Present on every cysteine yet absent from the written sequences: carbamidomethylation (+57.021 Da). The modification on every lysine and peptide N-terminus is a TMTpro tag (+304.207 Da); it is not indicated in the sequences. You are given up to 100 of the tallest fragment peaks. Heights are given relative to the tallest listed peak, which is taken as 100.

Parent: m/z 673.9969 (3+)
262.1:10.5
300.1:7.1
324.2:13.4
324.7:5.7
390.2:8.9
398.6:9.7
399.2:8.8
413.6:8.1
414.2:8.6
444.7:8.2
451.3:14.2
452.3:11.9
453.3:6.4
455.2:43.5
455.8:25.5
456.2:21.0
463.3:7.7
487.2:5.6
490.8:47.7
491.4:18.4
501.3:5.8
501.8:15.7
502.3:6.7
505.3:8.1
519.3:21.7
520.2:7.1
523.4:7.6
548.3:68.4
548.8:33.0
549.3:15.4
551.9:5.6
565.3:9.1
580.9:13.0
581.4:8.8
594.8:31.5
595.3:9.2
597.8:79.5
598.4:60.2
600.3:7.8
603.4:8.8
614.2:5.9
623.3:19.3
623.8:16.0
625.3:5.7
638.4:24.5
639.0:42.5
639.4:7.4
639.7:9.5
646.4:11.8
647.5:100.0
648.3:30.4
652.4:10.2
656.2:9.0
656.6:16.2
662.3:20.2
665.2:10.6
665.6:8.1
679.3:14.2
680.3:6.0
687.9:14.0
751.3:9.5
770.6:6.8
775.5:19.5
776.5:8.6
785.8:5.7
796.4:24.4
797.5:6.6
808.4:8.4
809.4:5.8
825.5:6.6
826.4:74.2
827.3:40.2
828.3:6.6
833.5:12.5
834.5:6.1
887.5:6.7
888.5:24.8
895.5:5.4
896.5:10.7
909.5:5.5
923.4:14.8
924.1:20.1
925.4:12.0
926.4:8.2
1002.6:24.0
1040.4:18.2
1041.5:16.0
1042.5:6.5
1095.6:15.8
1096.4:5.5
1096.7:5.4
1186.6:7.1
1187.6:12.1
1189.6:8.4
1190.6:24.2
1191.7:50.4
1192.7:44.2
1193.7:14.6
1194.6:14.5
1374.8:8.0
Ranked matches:
- EAYQLADVFCEQSR | 0.90
PTMs: only the fixed ones; Elemental formula: C81[13C]7H135N21[15N]2O29S; Theoretical neutral mass: 2018.9692 Da; Precursor error: -0.2 ppm; Intensity explained: 32%; Bonds covered: 11 of 13; Protein: Butyryl-CoA dehydrogenase (KY5_5837, A0A291QHD7); Location: 571-584
What each peak is: 262.1 -> y2, 390.2 -> y3, 463.3 -> y7++, 487.2 -> b2-H2O, 490.8 -> b6++, 501.3 -> y4-H2O, 502.3 -> y4-NH3, 505.3 -> b2, 519.3 -> y4, 520.2 -> y4 M+1, 548.3 -> b7++, 597.8 -> b8++, 662.3 -> y5-NH3 or b9-H2O++, 679.3 -> y5, 680.3 -> y5 M+1, 751.3 -> b10++, 796.4 -> b4, 797.5 -> b4 M+1, 808.4 -> y6-H2O, 826.4 -> y6, 827.3 -> y6 M+1, 909.5 -> b5, 923.4 -> b13++, 925.4 -> y7, 926.4 -> y7 M+1, 1040.4 -> y8, 1095.6 -> b7

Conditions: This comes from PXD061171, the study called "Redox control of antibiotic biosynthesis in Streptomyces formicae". Sample origin: Streptomyces formicae. Recorded for this sample: material: whole-cell biomass; medium: SFM agar; time: 5 days growth. Digested with trypsin. Data were collected with CID fragmentation on Orbitrap Eclipse. Fragment masses are of low resolution, good to about 0.5 m/z.